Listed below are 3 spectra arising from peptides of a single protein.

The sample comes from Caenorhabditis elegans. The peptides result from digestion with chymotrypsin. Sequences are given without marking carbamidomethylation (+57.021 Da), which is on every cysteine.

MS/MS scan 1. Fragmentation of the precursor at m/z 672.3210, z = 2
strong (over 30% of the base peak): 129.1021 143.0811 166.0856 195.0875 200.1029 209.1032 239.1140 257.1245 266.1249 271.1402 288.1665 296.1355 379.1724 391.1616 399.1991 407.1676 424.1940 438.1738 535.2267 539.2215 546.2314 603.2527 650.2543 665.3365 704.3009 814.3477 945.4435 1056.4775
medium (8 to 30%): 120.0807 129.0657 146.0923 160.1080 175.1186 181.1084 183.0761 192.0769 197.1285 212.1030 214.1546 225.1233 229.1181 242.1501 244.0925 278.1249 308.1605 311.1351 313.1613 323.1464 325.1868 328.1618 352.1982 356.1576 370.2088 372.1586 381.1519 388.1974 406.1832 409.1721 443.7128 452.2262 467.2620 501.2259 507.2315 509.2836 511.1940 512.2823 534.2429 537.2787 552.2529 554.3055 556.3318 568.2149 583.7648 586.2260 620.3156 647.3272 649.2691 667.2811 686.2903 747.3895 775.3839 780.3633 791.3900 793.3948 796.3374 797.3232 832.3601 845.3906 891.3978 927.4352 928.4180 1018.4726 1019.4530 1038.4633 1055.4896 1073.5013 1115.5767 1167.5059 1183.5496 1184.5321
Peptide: AAQQIQTGHQDF (99%)
Peak identities:
* 166.0856 = y1
* 409.1721 = y3
* 546.2314 = y4
* 603.2527 = y5
* 704.3009 = y6
* 832.3601 = y7
* 945.4435 = y8
* 1073.5013 = y9
* 143.0811 = b2
* 271.1402 = b3
* 399.1991 = b4
* 512.2823 = b5
* 391.1616 = y3-H2O
* 586.2260 = y5-NH3
* 686.2903 = y6-H2O
* 814.3477 = y7-H2O
* 927.4352 = y8-H2O
* 928.4180 = y8-NH3
* 1055.4896 = y9-H2O
* 1056.4775 = y9-NH3
* 1183.5496 = y10-H2O
* 1184.5321 = y10-NH3
* 278.1249 = int(TGH-H2O)
* 296.1355 = int(TGH)
* 323.1464 = int(GHQ)
* 328.1618 = int(AQQ)
* 370.2088 = int(QQI)
* 381.1519 = int(HQD)
* 424.1940 = int(QTGH)
* 438.1738 = int(GHQD)
* 120.0807 = imm F

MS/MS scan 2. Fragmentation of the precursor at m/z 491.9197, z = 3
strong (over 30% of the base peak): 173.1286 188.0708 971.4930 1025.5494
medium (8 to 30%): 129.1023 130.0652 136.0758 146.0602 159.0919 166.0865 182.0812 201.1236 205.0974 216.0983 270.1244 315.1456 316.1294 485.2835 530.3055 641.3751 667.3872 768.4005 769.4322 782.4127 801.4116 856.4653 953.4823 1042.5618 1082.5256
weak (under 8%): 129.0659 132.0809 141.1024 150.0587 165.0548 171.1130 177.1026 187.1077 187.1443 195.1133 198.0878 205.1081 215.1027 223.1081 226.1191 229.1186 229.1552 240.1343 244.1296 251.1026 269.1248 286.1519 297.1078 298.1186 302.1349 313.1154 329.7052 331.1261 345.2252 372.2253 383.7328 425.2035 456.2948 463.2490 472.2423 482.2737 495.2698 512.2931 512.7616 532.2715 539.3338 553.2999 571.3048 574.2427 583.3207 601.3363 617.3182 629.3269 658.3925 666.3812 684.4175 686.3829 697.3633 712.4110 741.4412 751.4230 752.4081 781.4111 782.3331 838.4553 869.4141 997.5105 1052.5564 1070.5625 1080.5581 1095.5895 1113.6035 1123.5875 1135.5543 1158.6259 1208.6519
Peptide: ERAGVKQSDVAQW (99%)
Peak identities:
* 205.0974 = y1
* 286.1519 = b2
* 641.3751 = b6
* 769.4322 = b7
* 856.4653 = b8
* 971.4930 = b9
* 1070.5625 = b10
* 571.3048 = b11(2+)
* 315.1456 = y2-H2O
* 316.1294 = y2-NH3
* 269.1248 = b2-NH3
* 495.2698 = b5-H2O
* 751.4230 = b7-H2O
* 752.4081 = b7-NH3
* 838.4553 = b8-H2O
* 953.4823 = b9-H2O
* 1052.5564 = b10-H2O
* 1123.5875 = b11-H2O
* 741.4412 = a7
* 1042.5618 = a10
* 302.1349 = int(SDV)
* 313.1154 = int(QSD-H2O)
* 331.1261 = int(QSD)
* 159.0919 = imm W

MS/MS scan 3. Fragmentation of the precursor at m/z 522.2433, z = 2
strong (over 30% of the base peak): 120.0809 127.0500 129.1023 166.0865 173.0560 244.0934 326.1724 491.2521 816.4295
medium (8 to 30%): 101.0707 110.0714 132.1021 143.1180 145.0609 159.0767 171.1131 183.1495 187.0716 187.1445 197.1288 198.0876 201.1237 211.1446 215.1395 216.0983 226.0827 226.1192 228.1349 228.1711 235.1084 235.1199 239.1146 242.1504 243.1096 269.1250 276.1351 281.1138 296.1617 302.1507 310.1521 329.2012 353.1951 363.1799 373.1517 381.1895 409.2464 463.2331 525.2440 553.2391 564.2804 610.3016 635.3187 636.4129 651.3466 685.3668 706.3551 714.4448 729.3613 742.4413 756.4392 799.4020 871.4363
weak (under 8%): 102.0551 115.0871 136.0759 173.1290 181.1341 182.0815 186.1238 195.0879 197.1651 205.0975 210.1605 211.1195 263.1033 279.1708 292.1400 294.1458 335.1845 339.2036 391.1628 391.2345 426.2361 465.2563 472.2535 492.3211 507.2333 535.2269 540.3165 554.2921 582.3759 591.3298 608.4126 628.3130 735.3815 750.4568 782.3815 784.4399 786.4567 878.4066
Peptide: GDAATHPLDF (99%)
Peak identities:
* 166.0865 = y1
* 281.1138 = y2
* 491.2521 = y4
* 628.3130 = y5
* 729.3613 = y6
* 871.4363 = y8
* 173.0560 = b2
* 244.0934 = b3
* 553.2391 = b6
* 878.4066 = b9
* 263.1033 = y2-H2O
* 610.3016 = y5-H2O
* 782.3815 = y7-H2O
* 226.0827 = b3-H2O
* 535.2269 = b6-H2O
* 145.0609 = a2
* 216.0983 = a3
* 525.2440 = a6
* 292.1400 = int(ATH-H2O)
* 310.1521 = int(ATH)
* 326.1724 = int(PLD)
* 381.1895 = int(AATH)
* 463.2331 = int(HPLD)
* 110.0714 = imm H
* 120.0809 = imm F

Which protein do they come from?
Acetyl-CoA acetyltransferase homolog, mitochondrial (kat-1, Q22100).

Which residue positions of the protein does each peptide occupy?
AAQQIQTGHQDF (118-129), GDAATHPLDF (296-305), ERAGVKQSDVAQW (318-330).

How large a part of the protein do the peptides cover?
Sequence coverage is 9% (35 of 407 residues).